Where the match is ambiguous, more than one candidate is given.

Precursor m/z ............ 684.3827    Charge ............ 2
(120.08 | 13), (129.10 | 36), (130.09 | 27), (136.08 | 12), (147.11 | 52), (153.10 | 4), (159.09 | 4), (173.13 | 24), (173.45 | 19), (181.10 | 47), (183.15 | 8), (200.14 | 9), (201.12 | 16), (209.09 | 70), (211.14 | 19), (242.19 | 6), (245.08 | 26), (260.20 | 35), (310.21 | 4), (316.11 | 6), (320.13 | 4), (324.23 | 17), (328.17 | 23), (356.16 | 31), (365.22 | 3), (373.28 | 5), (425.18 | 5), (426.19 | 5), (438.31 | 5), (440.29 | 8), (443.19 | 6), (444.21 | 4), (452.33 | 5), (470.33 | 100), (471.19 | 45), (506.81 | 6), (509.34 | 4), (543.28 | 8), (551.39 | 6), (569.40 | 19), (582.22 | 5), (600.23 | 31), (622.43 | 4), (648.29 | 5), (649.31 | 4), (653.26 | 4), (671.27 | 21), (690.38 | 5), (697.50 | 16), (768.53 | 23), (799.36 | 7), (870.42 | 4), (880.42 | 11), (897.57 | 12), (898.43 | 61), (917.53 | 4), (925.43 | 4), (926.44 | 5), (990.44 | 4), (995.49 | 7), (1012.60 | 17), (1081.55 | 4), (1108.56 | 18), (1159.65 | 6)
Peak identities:
mz,ion
147.11,y1
260.20,y2
373.28,y3
470.33,y4
917.53,y8
898.43,b8
995.49,b9
1108.56,b10
129.10,y1-H2O
130.09,y1-NH3
242.19,y2-H2O
452.33,y4-H2O
320.13,b3-H2O
880.42,b8-H2O
324.23,int PII
136.08,immonium Y
Rank 1: SSYINIGYPIIK
Posterior probability: 90%
Monoisotopic mass: 1366.7497 Da; Error: +0.9 ppm; Bonds covered: 5 of 11; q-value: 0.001; Protein's organism: Fusobacterium nucleatum; Order not fixed by the main ion series: S1-I4, N5-Y8

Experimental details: Origin (species): Fusobacterium nucleatum subsp. nucleatum ATCC 23726. Recorded for this sample: strain: ATCC 23726. Protease for the digest: trypsin. The spectra come from Orbitrap Fusion, and fragmentation was by HCD.